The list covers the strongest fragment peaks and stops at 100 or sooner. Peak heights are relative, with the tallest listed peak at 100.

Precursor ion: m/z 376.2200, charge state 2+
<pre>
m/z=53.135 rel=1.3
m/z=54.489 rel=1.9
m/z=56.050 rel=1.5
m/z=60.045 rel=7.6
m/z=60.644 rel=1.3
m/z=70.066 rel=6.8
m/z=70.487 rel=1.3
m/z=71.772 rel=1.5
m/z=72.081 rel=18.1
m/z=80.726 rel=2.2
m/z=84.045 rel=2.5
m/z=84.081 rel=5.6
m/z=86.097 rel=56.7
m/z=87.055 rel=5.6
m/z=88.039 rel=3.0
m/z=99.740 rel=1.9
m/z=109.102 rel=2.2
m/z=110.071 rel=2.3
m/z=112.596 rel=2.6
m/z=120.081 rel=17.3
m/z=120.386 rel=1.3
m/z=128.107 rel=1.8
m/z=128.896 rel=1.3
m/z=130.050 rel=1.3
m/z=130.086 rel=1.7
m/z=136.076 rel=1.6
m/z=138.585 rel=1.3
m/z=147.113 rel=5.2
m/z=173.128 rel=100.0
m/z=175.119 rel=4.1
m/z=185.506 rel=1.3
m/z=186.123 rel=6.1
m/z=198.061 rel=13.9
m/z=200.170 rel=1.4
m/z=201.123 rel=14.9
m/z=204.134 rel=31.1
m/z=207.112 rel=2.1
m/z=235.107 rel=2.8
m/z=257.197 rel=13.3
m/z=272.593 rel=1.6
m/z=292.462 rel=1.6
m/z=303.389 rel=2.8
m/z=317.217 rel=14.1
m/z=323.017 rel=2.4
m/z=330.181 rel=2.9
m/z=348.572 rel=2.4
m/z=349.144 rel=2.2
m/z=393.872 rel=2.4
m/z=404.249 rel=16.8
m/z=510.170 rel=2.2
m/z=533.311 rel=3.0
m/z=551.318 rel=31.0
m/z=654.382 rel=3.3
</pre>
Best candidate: SLFSIGK
Chance of being right: 0.50
Next best: SLFSLGK - 0.50
The I/L forms fit the peaks equally well.
Peak assignments for the leading candidate: {"a2": 173.13, "immonium L/I": 86.10, "y2": 204.13, "y5": 551.32, "immonium F": 120.08, "y4": 404.25, "b2": 201.12, "y3": 317.22, "a1": 60.05, "y2-H2O": 186.12, "immonium K-NH3": 84.08, "y1": 147.11, "y5-H2O": 533.31, "b3-H2O": 330.18, "int FS": 235.11, "int FS-CO": 207.11, "y1-NH3": 130.09}

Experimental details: Sample species: Schistosoma mansoni. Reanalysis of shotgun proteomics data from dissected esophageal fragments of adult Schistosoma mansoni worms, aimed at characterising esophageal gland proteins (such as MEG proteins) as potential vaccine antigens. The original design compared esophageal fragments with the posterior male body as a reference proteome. Experimental condition: material: esophageal fragment of adult worm; time: adult, 45 days after mouse infection. The sample was digested using trypsin. Run on Q Exactive HF.